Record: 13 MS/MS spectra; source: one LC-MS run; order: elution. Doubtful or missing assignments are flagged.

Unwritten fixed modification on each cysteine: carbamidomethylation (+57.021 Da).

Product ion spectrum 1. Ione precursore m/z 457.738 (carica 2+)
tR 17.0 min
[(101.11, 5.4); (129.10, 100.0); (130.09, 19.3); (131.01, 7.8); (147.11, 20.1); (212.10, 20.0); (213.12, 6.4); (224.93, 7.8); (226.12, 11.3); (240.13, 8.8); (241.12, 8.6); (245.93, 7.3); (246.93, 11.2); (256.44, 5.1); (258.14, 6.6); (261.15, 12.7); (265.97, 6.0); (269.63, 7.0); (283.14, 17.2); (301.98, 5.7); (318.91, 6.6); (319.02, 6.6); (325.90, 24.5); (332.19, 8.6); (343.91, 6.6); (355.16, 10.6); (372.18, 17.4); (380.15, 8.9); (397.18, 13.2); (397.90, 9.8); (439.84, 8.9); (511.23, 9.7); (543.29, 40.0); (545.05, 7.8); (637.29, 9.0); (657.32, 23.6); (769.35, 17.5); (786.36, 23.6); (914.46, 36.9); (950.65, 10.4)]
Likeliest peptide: KENPNANK
Match confidence: 99%
Fragment assignments: 101.11 a1; 129.10 y1-H2O; 130.09 y1-NH3; 147.11 y1; 212.10 internal-NP; 226.12 b4-H2O^2; 240.13 b2-H2O; 241.12 b2-NH3; 258.14 b2; 261.15 y2; 283.14 b5-H2O^2; 332.19 y3; 355.16 b3-NH3; 372.18 b3; 397.18 internal-NPNA; 543.29 y5; 637.29 b6-NH3; 657.32 y6; 769.35 y7-NH3; 786.36 y7; 914.46 prec

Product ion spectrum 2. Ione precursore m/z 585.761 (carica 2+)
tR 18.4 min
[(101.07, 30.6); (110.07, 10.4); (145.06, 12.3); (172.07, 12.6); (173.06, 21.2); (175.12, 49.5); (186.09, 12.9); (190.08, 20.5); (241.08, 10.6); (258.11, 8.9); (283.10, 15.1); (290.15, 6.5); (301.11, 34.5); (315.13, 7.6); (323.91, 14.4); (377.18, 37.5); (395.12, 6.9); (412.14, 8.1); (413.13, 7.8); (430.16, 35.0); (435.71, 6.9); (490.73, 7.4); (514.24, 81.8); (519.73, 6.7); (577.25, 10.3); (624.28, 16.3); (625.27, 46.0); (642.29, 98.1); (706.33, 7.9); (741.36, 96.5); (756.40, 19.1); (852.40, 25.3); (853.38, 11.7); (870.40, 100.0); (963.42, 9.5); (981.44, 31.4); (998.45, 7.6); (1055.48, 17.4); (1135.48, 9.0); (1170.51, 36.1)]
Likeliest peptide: DGQEVQHSDR
Match confidence: 99%
Fragment assignments: 101.07 immonium Q; 110.07 immonium H; 145.06 a2; 173.06 b2; 175.12 y1; 186.09 internal-GQ; 258.11 internal-QE; 283.10 b3-H2O; 290.15 y2; 301.11 b3; 315.13 internal-GQE; 377.18 y3; 412.14 b4-H2O; 413.13 b4-NH3; 430.16 b4; 435.71 y7^2; 490.73 y8-H2O^2; 514.24 y4; 519.73 y9-NH3^2; 577.25 prec-NH3^2; 624.28 y5-H2O; 625.27 y5-NH3; 642.29 y5; 741.36 y6; 852.40 y7-H2O; 853.38 y7-NH3; 870.40 y7; 981.44 y8-NH3; 998.45 y8; 1055.48 y9; 1170.51 prec

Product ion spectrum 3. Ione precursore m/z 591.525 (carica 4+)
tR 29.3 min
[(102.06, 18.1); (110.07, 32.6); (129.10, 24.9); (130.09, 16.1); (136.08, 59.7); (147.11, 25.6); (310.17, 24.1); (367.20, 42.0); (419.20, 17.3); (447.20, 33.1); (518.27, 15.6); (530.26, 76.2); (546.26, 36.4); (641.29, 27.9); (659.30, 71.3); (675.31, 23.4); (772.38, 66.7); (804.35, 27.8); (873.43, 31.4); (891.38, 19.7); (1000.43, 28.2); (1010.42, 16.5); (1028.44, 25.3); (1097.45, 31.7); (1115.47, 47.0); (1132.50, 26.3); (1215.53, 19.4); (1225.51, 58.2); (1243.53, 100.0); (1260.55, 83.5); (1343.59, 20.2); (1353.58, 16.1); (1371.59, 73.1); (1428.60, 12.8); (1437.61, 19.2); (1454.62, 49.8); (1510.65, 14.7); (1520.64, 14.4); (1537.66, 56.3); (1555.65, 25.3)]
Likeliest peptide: EPTHVEESHSQQTTLEYGYK
Match confidence: 90%
Fragment assignments: 102.06 a1; 110.07 immonium H; 129.10 y1-H2O; 130.09 y1-NH3; 136.08 immonium Y; 147.11 y1; 310.17 y2; 367.20 y3; 447.20 b4-H2O; 530.26 y4; 546.26 b5-H2O; 641.29 y5-H2O; 659.30 y5; 675.31 b6-H2O; 772.38 y6; 804.35 b7-H2O; 873.43 y7; 891.38 b8-H2O; 1028.44 b9-H2O; 1115.47 b10-H2O; 1243.53 b11-H2O; 1371.59 b12-H2O

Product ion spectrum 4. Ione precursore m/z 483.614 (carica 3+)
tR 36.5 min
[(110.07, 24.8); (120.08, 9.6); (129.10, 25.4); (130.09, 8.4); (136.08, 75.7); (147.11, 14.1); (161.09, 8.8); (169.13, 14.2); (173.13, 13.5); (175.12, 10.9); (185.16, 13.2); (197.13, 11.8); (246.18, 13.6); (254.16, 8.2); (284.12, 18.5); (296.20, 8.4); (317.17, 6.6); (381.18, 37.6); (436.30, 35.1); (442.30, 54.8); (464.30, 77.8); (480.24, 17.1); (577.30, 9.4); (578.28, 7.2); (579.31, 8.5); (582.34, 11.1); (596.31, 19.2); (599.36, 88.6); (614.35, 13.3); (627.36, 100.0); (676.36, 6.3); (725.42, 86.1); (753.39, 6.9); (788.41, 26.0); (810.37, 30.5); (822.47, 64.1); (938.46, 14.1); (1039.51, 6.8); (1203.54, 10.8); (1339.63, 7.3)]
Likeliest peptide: RPPLYPPADPVVK
Match confidence: 99%
Fragment assignments: 129.10 y1-H2O; 130.09 y1-NH3; 136.08 immonium Y; 147.11 y1; 169.13 internal-PV-CO; 173.13 y3^2; 197.13 internal-PV; 246.18 y2; 254.16 b2; 284.12 internal-PAD; 296.20 internal-PVV; 381.18 internal-PPAD; 436.30 a4; 442.30 y4; 464.30 b4; 480.24 internal-PADPV; 577.30 internal-PPADPV; 579.31 internal-PADPVV; 599.36 a5; 627.36 b5; 725.42 y7; 822.47 y8

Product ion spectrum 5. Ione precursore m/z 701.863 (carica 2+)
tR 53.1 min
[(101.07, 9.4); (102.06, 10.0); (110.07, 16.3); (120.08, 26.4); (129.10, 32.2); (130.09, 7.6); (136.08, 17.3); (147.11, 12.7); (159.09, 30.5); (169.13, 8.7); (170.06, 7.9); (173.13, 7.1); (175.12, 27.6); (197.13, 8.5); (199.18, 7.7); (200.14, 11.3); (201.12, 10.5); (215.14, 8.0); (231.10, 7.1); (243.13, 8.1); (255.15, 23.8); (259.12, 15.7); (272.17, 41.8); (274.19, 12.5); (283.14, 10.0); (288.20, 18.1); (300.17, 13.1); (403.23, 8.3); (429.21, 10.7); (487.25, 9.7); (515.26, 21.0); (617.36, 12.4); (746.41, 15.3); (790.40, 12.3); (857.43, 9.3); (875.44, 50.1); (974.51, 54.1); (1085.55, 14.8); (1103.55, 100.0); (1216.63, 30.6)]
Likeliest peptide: WLEVEETIEVR
Match confidence: 99%
Fragment assignments: 102.06 immonium E; 159.09 immonium W; 175.12 y1; 197.13 internal-TI-H2O; 215.14 internal-TI; 231.10 internal-ET; 243.13 internal-LE; 272.17 a2; 274.19 y2; 300.17 b2; 403.23 y3; 429.21 b3; 617.36 y5; 746.41 y6; 857.43 y7-H2O; 875.44 y7; 974.51 y8; 1085.55 y9-H2O; 1103.55 y9; 1216.63 y10

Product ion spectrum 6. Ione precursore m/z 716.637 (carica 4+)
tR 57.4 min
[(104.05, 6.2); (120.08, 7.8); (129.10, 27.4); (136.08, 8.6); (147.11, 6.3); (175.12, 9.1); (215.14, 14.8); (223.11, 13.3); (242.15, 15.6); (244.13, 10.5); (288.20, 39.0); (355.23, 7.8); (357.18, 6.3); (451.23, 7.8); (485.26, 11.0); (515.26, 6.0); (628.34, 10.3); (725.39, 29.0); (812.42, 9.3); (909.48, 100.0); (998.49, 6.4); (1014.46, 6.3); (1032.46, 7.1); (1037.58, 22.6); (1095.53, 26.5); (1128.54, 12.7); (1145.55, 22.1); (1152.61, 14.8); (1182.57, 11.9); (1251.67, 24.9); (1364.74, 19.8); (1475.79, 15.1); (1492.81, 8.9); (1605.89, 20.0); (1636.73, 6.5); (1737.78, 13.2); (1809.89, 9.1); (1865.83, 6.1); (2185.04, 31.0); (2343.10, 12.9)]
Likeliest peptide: IENMEDKATLILQIVDKPSPPQDIR
Match confidence: 99%
Fragment assignments: 104.05 immonium M; 175.12 y1; 215.14 a2; 242.15 internal-LQ; 244.13 internal-DK; 288.20 y2; 355.23 internal-ILQ; 357.18 b3; 628.34 y5; 725.39 y6; 812.42 y7; 909.48 y8; 1014.46 b9-H2O; 1032.46 b9; 1037.58 y9; 1145.55 b10; 1152.61 y10; 1251.67 y11; 1364.74 y12; 1475.79 y13-NH3; 1492.81 y13; 1605.89 y14

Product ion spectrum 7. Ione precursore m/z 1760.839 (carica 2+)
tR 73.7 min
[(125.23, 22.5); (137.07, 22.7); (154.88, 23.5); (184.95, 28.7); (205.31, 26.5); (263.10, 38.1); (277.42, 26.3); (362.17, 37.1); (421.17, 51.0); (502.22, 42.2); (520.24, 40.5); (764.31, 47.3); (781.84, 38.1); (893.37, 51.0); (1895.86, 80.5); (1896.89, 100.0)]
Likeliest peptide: FDEVSADFVVISWEPPAYTGGCQISNYIVEK
Match confidence: 60%
Fragment assignments: 263.10 b2; 362.17 internal-DFV; 764.31 b7; 893.37 b8-H2O; 1896.89 y17

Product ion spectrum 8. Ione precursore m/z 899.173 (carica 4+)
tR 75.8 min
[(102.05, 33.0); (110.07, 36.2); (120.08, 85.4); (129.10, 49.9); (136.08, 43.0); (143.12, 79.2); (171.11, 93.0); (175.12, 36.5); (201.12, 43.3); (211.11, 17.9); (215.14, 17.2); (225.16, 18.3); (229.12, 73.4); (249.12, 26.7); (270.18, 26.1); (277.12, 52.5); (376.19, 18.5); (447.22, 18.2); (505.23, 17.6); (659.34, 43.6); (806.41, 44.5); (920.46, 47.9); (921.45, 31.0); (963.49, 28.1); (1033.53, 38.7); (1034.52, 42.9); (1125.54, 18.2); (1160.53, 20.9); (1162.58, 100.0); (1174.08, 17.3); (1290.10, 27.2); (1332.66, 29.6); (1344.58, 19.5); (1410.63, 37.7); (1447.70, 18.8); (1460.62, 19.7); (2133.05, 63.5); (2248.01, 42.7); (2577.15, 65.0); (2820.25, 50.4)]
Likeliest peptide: AVVEFEVNEDDVDAHWYKDGIEINFQVQER
Match confidence: 90%
Fragment assignments: 102.05 immonium E; 110.07 immonium H; 120.08 immonium F; 136.08 immonium Y; 143.12 a2; 171.11 b2; 175.12 y1; 201.12 internal-VE-CO; 211.11 internal-VE-H2O; 229.12 internal-VE; 249.12 internal-EF-CO; 270.18 b3; 277.12 internal-EF; 376.19 internal-VEF; 505.23 internal-VEFE; 659.34 y5; 806.41 y6; 920.46 y7; 1033.53 y8; 1162.58 y9; 1174.08 y19^2; 1332.66 y11; 1410.63 y23^2; 1447.70 y12; 2133.05 y17; 2577.15 y21; 2820.25 y23

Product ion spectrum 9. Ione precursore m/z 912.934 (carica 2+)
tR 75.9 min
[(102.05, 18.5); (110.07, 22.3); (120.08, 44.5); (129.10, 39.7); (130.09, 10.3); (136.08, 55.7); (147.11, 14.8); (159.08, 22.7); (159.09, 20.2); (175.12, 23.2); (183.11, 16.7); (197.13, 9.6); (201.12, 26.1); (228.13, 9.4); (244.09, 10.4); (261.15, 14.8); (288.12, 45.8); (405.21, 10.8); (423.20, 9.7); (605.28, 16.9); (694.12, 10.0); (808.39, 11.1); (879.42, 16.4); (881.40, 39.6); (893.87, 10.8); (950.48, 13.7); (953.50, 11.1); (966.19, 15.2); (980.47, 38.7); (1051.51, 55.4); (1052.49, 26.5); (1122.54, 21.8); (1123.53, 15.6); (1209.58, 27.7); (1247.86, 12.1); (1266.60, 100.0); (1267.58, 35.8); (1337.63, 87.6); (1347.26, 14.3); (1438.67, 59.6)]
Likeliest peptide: SAEVTAGSAAVFEAETER
Match confidence: 99%
Fragment assignments: 102.05 immonium E; 120.08 immonium F; 159.08 b2; 175.12 y1; 183.11 internal-VT-H2O; 201.12 internal-VT; 288.12 b3; 405.21 y3; 605.28 y5; 881.40 y7; 980.47 y8; 1051.51 y9; 1122.54 y10; 1209.58 y11; 1266.60 y12; 1337.63 y13; 1438.67 y14

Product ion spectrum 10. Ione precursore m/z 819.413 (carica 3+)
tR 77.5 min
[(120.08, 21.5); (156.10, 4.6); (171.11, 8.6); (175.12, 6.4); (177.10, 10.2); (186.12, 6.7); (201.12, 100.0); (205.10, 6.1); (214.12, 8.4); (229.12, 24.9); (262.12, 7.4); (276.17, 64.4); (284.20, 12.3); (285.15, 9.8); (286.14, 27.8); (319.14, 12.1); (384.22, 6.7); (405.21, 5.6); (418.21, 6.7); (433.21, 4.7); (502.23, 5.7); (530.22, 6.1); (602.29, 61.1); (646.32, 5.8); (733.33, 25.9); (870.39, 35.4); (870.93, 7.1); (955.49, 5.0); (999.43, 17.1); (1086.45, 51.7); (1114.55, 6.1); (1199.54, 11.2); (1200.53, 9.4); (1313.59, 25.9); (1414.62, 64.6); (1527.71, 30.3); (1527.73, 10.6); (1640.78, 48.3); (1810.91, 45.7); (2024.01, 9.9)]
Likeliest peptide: DIGFNVAVLLTNLSEHMPNDTR
Match confidence: 99%
Fragment assignments: 120.08 immonium F; 171.11 internal-IG; 175.12 y1; 177.10 internal-GF-CO; 186.12 internal-NV-CO; 201.12 a2; 205.10 internal-GF; 214.12 internal-NV; 229.12 b2; 262.12 internal-FN; 276.17 y2; 284.20 internal-AVL; 285.15 internal-NVA; 286.14 b3; 319.14 internal-GFN; 384.22 internal-NVAV; 405.21 a4; 418.21 internal-GFNV; 433.21 b4; 530.22 b5-NH3; 602.29 y5; 646.32 b6; 733.33 y6; 870.39 y7; 955.49 y17^2; 999.43 y8; 1086.45 y9; 1114.55 y20^2; 1199.54 y10; 1313.59 y11; 1414.62 y12; 1527.73 y13; 1640.78 y14; 1810.91 y16; 2024.01 y18

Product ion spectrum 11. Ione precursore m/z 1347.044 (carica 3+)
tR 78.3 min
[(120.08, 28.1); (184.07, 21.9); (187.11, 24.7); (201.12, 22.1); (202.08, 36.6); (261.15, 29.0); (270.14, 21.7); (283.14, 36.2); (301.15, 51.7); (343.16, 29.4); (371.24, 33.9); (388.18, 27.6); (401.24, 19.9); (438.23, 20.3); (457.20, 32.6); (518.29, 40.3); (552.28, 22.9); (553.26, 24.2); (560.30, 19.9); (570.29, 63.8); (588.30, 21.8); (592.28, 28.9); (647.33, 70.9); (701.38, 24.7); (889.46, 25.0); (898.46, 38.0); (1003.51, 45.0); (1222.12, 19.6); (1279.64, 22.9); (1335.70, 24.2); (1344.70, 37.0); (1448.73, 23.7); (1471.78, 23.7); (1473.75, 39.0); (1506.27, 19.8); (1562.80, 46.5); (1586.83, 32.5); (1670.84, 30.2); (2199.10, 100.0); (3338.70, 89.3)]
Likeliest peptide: NSVSSLLSQLNNLLDQLGQLDTVDLNKLNEIEGSLNK
Match confidence: 90%
Fragment assignments: 184.07 b2-H2O; 187.11 internal-SV; 201.12 internal-SL; 202.08 b2; 261.15 y2; 283.14 b3-H2O; 301.15 b3; 343.16 internal-DLN; 388.18 b4; 457.20 b5-H2O; 518.29 y5; 560.30 a6; 570.29 b6-H2O; 588.30 b6; 647.33 y6; 701.38 b7; 889.46 y8; 898.46 b9-H2O; 1003.51 y9; 1586.83 y14; 3338.70 y30

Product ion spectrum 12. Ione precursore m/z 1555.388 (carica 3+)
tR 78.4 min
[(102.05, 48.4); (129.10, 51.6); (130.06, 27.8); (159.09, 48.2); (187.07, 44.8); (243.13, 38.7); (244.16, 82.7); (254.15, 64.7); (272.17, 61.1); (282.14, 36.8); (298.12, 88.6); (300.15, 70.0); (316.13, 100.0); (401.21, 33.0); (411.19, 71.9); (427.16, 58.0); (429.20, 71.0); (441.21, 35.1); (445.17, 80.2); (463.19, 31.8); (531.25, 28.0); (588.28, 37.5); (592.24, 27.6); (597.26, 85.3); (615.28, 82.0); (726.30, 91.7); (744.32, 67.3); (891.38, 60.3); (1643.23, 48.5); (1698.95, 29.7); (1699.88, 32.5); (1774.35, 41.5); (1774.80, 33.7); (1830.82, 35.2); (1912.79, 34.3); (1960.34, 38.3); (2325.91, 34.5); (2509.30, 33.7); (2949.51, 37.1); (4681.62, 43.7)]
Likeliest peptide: EGIEWEFIDFGMDLQACIDLIEKPMGIMSILEEECMFPK
Match confidence: 60%
Fragment assignments: 102.05 a1; 129.10 y1-H2O; 159.09 immonium W; 187.07 b2; 243.13 internal-IE; 244.16 y2; 282.14 b3-H2O; 298.12 internal-EW-H2O; 300.15 b3; 316.13 internal-EW; 411.19 b4-H2O; 427.16 internal-EWE-H2O; 429.20 b4; 445.17 internal-EWE; 592.24 internal-EWEF; 597.26 b5-H2O; 615.28 b5; 726.30 b6-H2O; 744.32 b6; 891.38 b7; 1830.82 y31^2

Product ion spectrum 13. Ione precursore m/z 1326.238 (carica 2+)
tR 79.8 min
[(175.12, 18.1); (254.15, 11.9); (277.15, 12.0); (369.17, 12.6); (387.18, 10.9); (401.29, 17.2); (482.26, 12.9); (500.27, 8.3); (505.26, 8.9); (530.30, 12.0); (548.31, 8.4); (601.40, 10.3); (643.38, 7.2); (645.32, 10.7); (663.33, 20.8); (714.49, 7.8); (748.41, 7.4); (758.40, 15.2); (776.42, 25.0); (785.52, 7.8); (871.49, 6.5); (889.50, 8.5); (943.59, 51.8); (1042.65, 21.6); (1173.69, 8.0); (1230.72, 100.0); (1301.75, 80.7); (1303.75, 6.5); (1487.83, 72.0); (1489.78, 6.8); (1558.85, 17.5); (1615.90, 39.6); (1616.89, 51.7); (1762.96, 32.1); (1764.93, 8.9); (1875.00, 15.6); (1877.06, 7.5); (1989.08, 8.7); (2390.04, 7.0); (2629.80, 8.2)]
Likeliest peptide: DIGTLYLLFGAWAGMVGTALSILIR
Match confidence: 99%
Fragment assignments: 175.12 y1; 277.15 internal-LY; 369.17 b4-H2O; 387.18 b4; 401.29 y3; 482.26 b5-H2O; 500.27 b5; 601.40 y5; 645.32 b6-H2O; 663.33 b6; 714.49 y6; 758.40 b7-H2O; 776.42 b7; 785.52 y7; 871.49 b8-H2O; 889.50 b8; 943.59 y9; 1042.65 y10; 1173.69 y11; 1230.72 y12; 1301.75 y13; 1487.83 y14; 1615.90 y16; 1616.89 y16 isotope; 1762.96 y17

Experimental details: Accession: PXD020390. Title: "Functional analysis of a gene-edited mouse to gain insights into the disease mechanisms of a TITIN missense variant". Taxon: Mus musculus. Sample conditions: material: heart. The enzyme used for digestion was trypsin. Instrument: Q Exactive.